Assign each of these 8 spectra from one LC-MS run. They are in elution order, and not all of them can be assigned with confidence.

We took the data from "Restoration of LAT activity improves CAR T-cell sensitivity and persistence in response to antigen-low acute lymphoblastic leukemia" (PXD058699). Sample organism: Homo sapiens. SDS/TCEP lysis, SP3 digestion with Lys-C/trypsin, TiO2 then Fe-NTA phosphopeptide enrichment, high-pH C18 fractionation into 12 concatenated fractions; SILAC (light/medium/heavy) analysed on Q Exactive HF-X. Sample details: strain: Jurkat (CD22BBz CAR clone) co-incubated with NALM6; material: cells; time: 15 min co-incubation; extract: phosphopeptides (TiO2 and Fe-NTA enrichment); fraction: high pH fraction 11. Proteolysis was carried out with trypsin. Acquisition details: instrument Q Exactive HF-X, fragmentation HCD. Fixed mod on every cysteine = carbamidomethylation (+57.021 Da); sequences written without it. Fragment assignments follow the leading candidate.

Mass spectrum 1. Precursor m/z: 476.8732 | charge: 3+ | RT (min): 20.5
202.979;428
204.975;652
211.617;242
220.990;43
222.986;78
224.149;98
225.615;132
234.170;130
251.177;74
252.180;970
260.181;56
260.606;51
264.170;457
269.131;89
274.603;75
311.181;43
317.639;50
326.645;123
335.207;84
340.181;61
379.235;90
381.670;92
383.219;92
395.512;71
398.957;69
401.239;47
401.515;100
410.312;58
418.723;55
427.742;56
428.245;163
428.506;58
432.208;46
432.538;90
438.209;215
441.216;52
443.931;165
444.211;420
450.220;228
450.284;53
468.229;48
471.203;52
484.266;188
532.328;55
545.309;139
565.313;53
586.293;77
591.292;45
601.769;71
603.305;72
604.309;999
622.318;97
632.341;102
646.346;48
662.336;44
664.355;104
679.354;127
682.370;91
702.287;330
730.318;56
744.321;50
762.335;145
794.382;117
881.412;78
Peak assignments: b(4)-H3PO4++ at 225.615; b(5)-H3PO4++ at 269.131; b(4)++ at 274.603; b(6)-H3PO4++ at 326.645; y(5)++ at 340.181; y(7)-H2O++ at 432.208; y(7)++ at 441.216; prec-H3PO4+++ at 444.211; b(4)-H3PO4 at 450.220; y(3) at 450.284; prec-NH3+++ at 471.203; y(4) at 565.313; y(5) at 679.354; y(6) at 794.382; y(7) at 881.412
Proposed sequence: S(ph)RSHSDNDRFK, 0.60 / SRS(ph)HSDNDRFK, 0.35 / SRSHS(ph)DNDRFK, 0.05
Localization is not certain.

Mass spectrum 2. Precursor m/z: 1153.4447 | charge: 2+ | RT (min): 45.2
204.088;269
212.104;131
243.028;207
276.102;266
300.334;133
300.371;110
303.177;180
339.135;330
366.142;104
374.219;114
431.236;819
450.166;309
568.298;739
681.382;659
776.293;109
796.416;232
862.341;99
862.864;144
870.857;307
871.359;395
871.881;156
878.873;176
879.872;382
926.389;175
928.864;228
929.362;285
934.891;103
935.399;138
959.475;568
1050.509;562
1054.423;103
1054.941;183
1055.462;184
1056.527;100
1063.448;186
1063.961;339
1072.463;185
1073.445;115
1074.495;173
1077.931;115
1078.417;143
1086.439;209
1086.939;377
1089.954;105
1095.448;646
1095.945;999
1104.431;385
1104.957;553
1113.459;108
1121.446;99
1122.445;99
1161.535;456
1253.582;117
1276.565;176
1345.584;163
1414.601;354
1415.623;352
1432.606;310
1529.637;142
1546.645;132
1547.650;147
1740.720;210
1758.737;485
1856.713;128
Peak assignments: y(2) at 303.177; y(3) at 374.219; y(4) at 431.236; b(4) at 450.166; y(5) at 568.298; y(6) at 681.382; b(7) at 776.293; y(7) at 796.416; y(16)-H3PO4++ at 879.872; y(16)++ at 928.864; y(16)++ iso1 at 929.362; y(8) at 959.475; y(9) at 1074.495; prec-CH4SO++ at 1121.446; y(10) at 1161.535; y(11) at 1276.565; y(12)-H3PO4 at 1345.584; y(13)-H3PO4 at 1432.606; y(14)-H3PO4 at 1546.645; y(14)-H3PO4 iso1 at 1547.650; y(16)-H3PO4 at 1758.737; y(16) at 1856.713
Proposed sequence: SSM(ox)QPDNSS(ph)DSDYDLHGAQR, 0.95

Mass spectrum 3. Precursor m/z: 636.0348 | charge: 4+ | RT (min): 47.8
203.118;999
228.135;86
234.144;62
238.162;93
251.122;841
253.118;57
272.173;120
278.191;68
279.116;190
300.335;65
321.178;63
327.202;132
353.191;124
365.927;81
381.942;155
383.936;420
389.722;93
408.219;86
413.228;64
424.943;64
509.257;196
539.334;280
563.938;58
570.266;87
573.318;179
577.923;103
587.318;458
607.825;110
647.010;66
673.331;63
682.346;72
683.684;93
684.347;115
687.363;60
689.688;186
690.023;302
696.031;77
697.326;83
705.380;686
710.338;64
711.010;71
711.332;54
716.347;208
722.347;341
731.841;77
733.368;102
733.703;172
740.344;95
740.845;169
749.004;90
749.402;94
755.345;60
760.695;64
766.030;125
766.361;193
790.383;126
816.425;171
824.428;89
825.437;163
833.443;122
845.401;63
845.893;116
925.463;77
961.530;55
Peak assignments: y(2) at 234.144; a(2) at 251.122; b(2) at 279.116; y(3) at 321.178; y(7)++ at 353.191; y(8)-H2O++ at 408.219; y(5) at 509.257; y(11)++ at 573.318; y(12)-H3PO4++ at 607.825; y(7)-H2O at 687.363; y(13)-H2O++ at 697.326; y(7) at 705.380; y(14)-H2O++ at 740.845; y(15)-H3PO4++ at 749.402; y(8)-NH3 at 816.425; y(8) at 833.443; y(9) at 961.530
Proposed sequence: FMEQSRS(ph)PSVS(ph)PSKQPVSTSSK, 0.55 / FMEQS(ph)RSPSVS(ph)PSKQPVSTSSK, 0.15 / FMEQSRSPS(ph)VS(ph)PSKQPVSTSSK, 0.10
Localization is not certain.

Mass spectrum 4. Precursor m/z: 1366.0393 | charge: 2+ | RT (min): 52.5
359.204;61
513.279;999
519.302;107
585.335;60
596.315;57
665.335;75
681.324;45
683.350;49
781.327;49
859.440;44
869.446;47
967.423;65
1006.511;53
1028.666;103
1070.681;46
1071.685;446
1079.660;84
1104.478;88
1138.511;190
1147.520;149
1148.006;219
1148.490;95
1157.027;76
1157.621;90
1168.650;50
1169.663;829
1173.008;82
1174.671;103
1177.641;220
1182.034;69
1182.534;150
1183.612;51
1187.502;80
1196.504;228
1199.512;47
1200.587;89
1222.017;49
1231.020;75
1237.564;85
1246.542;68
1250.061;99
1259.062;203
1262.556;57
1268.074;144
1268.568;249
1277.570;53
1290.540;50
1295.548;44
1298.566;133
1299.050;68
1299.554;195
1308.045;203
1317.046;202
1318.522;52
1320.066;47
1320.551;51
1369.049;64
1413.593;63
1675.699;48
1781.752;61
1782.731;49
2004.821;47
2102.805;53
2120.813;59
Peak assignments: y(3) at 359.204; y(5) at 513.279; y(6)-H3PO4 at 596.315; y(7)-H3PO4 at 683.350; y(7) at 781.327; y(9)-H3PO4 at 869.446; y(9) at 967.423; y(10)-H3PO4 at 1006.511; y(10) at 1104.478; y(23)-H3PO4++ at 1147.520; y(23)-H2O++ at 1187.502; y(23)++ at 1196.504; y(12)-H3PO4 at 1200.587; y(24)-H3PO4++ at 1231.020; y(12) at 1298.566; prec-H3PO4++ at 1317.046; y(13) at 1413.593; y(15) at 1675.699; b(21)-H3PO4 at 2120.813
Proposed sequence: ATS(ph)PSSSVSGDFDDGHHSVST(ph)PGPSR, 0.80 / ATS(ph)PSSSVSGDFDDGHHSVS(ph)TPGPSR, 0.05
Localization is not certain.

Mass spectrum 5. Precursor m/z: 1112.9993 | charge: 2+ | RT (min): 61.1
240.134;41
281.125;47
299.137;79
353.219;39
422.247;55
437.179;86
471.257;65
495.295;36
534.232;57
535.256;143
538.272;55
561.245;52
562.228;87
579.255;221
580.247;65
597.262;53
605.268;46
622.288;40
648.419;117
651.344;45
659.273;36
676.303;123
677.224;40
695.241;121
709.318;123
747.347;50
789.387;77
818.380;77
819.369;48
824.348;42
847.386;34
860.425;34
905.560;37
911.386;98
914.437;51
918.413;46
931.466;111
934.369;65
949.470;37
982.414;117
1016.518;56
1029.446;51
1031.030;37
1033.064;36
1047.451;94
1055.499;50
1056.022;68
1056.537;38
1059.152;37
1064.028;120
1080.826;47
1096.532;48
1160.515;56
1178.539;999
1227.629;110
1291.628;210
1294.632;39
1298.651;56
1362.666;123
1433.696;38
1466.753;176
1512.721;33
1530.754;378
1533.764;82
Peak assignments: internal PAA at 240.134; b(4)-H3PO4 at 299.137; internal PAAL at 353.219; y(5)-CH4SO at 471.257; y(5) at 535.256; b(7)-H3PO4 at 597.262; y(6)-NH3 at 605.268; y(6) at 622.288; b(7)-H2O at 677.224; b(7) at 695.241; y(7) at 709.318; y(8) at 824.348; y(9)-CH4SO at 847.386; y(9) at 911.386; y(10)-CH4SO at 918.413; b(10) at 934.369; b(11)-H3PO4 at 949.470; y(10) at 982.414; b(11)-H2O at 1029.446; b(11) at 1047.451; y(12)-H2O at 1160.515; y(12) at 1178.539; y(13)-CH4SO at 1227.629; y(13) at 1291.628; y(14) at 1362.666; y(15) at 1433.696; y(16)-CH4SO at 1466.753; y(16) at 1530.754
Proposed sequence: AASS(ph)PSNPAALPVASDSSPM(ox)GSK, 0.80 / AAS(ph)SPSNPAALPVASDSSPM(ox)GSK, 0.15
Localization is not certain.

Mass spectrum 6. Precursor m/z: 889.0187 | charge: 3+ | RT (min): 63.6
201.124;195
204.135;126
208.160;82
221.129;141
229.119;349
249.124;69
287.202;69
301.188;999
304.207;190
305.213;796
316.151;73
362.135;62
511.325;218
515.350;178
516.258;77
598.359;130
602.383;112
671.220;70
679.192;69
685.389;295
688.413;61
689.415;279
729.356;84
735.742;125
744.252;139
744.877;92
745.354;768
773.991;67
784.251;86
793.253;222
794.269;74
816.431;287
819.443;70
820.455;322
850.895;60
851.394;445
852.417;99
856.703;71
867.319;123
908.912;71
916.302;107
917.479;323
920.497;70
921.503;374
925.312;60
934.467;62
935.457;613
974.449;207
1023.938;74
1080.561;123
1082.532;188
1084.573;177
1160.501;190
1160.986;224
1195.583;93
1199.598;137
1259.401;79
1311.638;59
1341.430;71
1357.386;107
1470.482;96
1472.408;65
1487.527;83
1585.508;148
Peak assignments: a(2) at 201.124; y(2) at 204.135; b(2) at 229.119; y(3) at 301.188; b(3) at 316.151; y(5) at 511.325; y(6) at 598.359; b(11)++ at 671.220; y(7) at 685.389; b(12)++ at 735.742; b(13)-H2O++ at 784.251; b(13)++ at 793.253; y(8) at 816.431; b(15)-H2O++ at 916.302; y(9) at 917.479; b(15)++ at 925.312; b(11) at 1341.430; b(12) at 1470.482; b(13)-H3PO4 at 1487.527; b(13) at 1585.508
Proposed sequence: LDSSEM(ox)DHS(ph)ENEDYTMSSPLPGK, 0.50 / LDSS(ph)EM(ox)DHSENEDYTMSSPLPGK, 0.45
Localization is not certain.

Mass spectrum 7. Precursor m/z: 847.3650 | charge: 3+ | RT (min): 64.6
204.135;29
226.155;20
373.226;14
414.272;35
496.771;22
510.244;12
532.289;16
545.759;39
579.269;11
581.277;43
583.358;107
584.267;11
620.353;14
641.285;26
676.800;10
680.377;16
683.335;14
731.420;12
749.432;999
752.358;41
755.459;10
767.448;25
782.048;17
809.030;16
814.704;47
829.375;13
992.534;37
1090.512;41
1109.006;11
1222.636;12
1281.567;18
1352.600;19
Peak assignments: y(2) at 204.135; b(2) at 226.155; y(4) at 414.272; y(9)-H3PO4++ at 496.771; internal PFQH at 510.244; y(10)-H3PO4++ at 532.289; y(9)++ at 545.759; y(5) at 581.277; b(6) at 584.267; y(6)-H3PO4 at 620.353; b(13)-H3PO4++ at 641.285; b(14)-H3PO4++ at 676.800; b(7) at 683.335; b(8)-H3PO4 at 752.358; prec-H3PO4+++ at 814.704; y(9)-H3PO4 at 992.534; y(9) at 1090.512; b(13)-H3PO4 at 1281.567; b(14)-H3PO4 at 1352.600
Proposed sequence: KPGDGEVS(ph)PSTEDAPFQHS(ph)PLGK, 0.80 / KPGDGEVSPS(ph)TEDAPFQHS(ph)PLGK, 0.05
Localization is not certain.

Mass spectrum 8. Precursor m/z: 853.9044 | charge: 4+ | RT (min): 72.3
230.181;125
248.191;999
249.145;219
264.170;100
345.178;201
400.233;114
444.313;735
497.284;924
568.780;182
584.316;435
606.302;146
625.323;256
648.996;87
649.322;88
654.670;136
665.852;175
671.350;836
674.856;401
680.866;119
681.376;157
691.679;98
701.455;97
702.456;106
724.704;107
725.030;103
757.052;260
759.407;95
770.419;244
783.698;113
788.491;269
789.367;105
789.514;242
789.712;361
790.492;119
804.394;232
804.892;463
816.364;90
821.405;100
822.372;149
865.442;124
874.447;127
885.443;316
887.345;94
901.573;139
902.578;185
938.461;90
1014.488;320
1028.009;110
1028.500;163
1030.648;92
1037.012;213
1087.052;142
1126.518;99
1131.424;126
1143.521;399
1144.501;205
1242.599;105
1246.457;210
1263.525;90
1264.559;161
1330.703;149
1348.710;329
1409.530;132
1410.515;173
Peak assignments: y(4)++ at 249.145; y(3) at 400.233; y(4) at 497.284; b(10)++ at 568.780; y(5) at 584.316; b(11)++ at 625.323; b(12)-H2O++ at 665.852; y(6) at 671.350; b(12)++ at 674.856; y(7) at 770.419; b(16)-H2O++ at 865.442; b(16)++ at 874.447; y(8) at 885.443; b(17)++ at 938.461; y(9) at 1014.488; b(19)-H3PO4++ at 1037.012; y(10)-NH3 at 1126.518; y(10) at 1143.521; y(11) at 1242.599; b(12)-H2O at 1330.703; b(12) at 1348.710
Proposed sequence: EPGRPTPTYHLVPNTSQS(ph)QVEEDVSSPPQR, 0.40 / EPGRPTPTYHLVPNTS(ph)QSQVEEDVSSPPQR, 0.35 / EPGRPTPTYHLVPNT(ph)SQSQVEEDVSSPPQR, 0.10
Localization is not certain.